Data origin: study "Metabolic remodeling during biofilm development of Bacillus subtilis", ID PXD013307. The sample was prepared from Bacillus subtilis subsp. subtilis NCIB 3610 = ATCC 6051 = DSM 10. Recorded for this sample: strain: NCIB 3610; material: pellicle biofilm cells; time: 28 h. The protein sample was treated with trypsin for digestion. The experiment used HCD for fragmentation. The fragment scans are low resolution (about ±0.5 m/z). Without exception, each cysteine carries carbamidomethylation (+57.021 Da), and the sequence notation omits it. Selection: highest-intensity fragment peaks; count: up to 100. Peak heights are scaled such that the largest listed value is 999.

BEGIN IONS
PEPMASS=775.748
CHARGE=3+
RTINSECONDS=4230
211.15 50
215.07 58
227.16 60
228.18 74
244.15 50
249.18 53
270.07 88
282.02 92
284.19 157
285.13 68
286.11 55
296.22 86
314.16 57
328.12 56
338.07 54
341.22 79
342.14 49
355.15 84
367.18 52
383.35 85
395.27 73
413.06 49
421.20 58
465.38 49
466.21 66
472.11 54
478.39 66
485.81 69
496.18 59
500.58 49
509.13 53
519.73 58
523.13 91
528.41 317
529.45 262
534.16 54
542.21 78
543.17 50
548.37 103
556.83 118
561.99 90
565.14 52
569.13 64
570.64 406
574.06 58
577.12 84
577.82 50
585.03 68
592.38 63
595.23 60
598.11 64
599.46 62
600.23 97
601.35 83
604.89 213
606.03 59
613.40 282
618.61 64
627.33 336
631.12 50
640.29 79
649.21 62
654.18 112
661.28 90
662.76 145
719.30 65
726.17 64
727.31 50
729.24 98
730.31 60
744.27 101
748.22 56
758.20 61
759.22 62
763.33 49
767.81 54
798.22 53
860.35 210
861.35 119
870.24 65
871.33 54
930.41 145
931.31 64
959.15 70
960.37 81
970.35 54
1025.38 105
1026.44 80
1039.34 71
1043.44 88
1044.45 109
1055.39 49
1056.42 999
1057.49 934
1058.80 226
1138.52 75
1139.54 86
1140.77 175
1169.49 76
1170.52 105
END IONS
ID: ITVMESTPALIIPVMEYVYR
Estimated probability: 0.99
Lower-ranked matches: -
Modified residues: none; Molecular formula: C107H173N23O30S2; Measured neutral mass: 2324.222 Da; Order not fixed by the main ion series: I1-T2, M4-S6, T7-A9, P13-V14, Y17-V18, Y19-R20
What each peak is: b2+ at 215.07, b3-H2O+ at 296.22, b3+ at 314.16, y2+ at 338.07, y4+ at 600.23, b6+ at 661.28, y5+ at 729.24, y5+ M+1 at 730.31, b7-H2O+ at 744.27, y6+ at 860.35, y6+ M+1 at 861.35, b9+ at 930.41, b9+ M+1 at 931.31, b10+ at 1043.44, y8+ at 1056.42, b11-H2O+ at 1138.52, y9+ at 1169.49